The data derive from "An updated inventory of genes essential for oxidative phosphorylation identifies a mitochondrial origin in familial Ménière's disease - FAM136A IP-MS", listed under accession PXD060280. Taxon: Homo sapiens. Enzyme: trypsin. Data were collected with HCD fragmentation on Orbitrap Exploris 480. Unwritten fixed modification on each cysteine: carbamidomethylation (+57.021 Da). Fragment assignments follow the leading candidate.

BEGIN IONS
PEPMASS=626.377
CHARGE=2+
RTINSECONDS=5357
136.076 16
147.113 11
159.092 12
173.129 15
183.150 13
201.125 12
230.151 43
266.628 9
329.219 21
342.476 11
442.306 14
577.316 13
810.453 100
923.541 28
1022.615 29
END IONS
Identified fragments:
| m/z | ion |
|---|---|
| 136.076 | Y immonium |
| 230.151 | b(2) |
| 329.219 | b(3) |
| 442.306 | b(4) |
| 810.453 | y(6) |
| 923.541 | y(7) |
| 1022.615 | y(8) |
Putative peptide: TKVIPYVRYL
Match confidence: highly likely
Matched intensity: 72%
Cleavages seen: 3 of 9
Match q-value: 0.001
Source protein: Alpha-S2-casein (CSN1S2, P02663)
Position in protein: 213-222
Order not fixed by the main ion series: T1-K2, P5-L10